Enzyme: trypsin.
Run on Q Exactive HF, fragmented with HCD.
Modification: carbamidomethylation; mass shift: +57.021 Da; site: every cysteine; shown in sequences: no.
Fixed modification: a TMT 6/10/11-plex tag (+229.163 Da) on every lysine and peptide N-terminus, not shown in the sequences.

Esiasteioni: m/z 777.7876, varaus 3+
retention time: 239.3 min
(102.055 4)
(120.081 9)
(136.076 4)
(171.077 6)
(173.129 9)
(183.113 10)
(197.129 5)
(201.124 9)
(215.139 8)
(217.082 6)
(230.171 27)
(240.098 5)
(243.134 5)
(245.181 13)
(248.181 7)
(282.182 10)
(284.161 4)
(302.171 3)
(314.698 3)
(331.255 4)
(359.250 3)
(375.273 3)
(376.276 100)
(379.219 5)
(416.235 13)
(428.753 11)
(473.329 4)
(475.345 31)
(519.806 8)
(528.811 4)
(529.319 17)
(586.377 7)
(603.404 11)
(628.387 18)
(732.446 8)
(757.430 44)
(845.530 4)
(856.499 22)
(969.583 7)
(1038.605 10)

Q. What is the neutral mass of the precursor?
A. The calculation (m/z − 1.00728) × 3 returns 2330.341 Da.

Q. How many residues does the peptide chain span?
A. Residues: 17.

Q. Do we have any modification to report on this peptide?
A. None.

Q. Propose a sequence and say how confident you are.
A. ADLVEVISLTSELEQVK 99%

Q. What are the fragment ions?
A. 376.276 y1 | 475.345 y2 | 603.404 y3 | 732.446 y4 | 845.530 y5 | 416.235 b2 | 529.319 b3 | 628.387 b4 | 757.430 b5 | 856.499 b6 | 969.583 b7 | 359.250 y1-NH3 | 586.377 y3-NH3 | 1038.605 b8-H2O | 173.129 int(IS-CO) | 183.113 int(IS-H2O) | 197.129 int(LT-H2O) | 201.124 int(IS) | 215.139 int(LT) | 217.082 int(SE) | 243.134 int(EL) | 284.161 int(SLT-H2O) | 302.171 int(SLT) | 102.055 imm(E) | 230.171 intact tag

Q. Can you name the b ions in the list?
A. b2, b3, b4, b5, b6 and b7.

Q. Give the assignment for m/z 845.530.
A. m/z: 845.530 | Ion: y5 | Description: the last 5 residues (LEQVK), charge 1+

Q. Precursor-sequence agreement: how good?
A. The computed m/z is 777.7856; the error is therefore +2.5 ppm.